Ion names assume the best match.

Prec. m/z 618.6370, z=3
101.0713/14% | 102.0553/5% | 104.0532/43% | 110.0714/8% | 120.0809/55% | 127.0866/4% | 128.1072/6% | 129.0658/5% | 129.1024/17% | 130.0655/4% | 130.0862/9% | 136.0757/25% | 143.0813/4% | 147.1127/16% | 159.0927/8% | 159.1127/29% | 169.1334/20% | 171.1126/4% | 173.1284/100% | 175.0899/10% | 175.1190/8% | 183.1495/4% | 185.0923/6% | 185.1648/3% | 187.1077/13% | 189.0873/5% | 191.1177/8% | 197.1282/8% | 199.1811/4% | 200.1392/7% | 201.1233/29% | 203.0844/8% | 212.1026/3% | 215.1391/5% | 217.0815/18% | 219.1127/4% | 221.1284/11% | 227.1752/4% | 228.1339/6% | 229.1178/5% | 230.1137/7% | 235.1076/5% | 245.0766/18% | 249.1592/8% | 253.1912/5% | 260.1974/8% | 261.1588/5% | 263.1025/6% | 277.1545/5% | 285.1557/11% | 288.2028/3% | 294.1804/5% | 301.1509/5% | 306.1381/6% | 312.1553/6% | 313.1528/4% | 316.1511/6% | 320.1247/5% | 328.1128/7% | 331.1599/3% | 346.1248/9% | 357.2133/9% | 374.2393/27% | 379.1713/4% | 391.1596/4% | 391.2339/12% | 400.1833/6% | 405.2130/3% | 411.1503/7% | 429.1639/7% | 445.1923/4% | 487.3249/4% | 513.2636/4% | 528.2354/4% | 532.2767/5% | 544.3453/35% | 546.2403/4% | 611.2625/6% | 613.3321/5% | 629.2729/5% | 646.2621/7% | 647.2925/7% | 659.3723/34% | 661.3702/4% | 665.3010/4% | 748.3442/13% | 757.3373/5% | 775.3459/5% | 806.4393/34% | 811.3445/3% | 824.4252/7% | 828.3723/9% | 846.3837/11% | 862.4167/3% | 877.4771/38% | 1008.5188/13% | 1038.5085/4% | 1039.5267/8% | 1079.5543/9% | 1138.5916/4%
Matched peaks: a2+ 173.1284, imm F 120.0809, imm M 104.0532, y8+ 877.4771, y5+ 544.3453, y7+ 806.4393, y6+ 659.3723, b2+ 201.1233, y3+ 374.2393, internal-DE 245.0766, internal-DE-CO 217.0815, y1-H2O+ 129.1024, y1+ 147.1127, imm Q 101.0713, y9+ 1008.5188, b8+ 846.3837, internal-GIN 285.1557, internal-AM-CO 175.0899, b8-H2O+ 828.3723, internal-DET 346.1248, y3-NH3+ 357.2133, y1-NH3+ 130.0862, y10+ 1079.5543, internal-AM 203.0844, internal-AF-CO 191.1177, y2+ 260.1974, internal-DET-H2O 328.1128, internal-IN-CO 200.1392, b6+ 647.2925, internal-TQ 230.1137, b3+ 316.1511, internal-IN 228.1339, internal-FD 263.1025, internal-DGIN 400.1833, internal-TQA 301.1509, internal-ID 229.1178, b6-H2O+ 629.2729, internal-FD-CO 235.1076, imm E 102.0553, internal-FDG 320.1247, b7+ 775.3459, b7-H2O+ 757.3373, b4+ 445.1923, b5+ 546.2403, b5-H2O+ 528.2354, internal-AF 219.1127, internal-TTQ-H2O 313.1528, y4+ 487.3249, internal-AFDG 391.1596, internal-GI 171.1126, internal-TTQ 331.1599, internal-TQ-H2O 212.1026
Peptide call: SIDETTQAMAFDGINLK
Chance of being right: 99%
Not ruled out: n/a
Formula: C79H128N20O29S
Monoisotopic mass: 1852.8877 Da
Intensity explained: 68%
Bond coverage: 15 of 16
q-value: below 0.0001
Organism: Drosophila melanogaster
Measured neutral mass: 1852.889 Da
Residues whose order the peaks leave open: S1-I2

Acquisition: This sample is of Drosophila melanogaster origin. For digestion, trypsin was used. Recorded with HCD fragmentation (instrument: Q Exactive).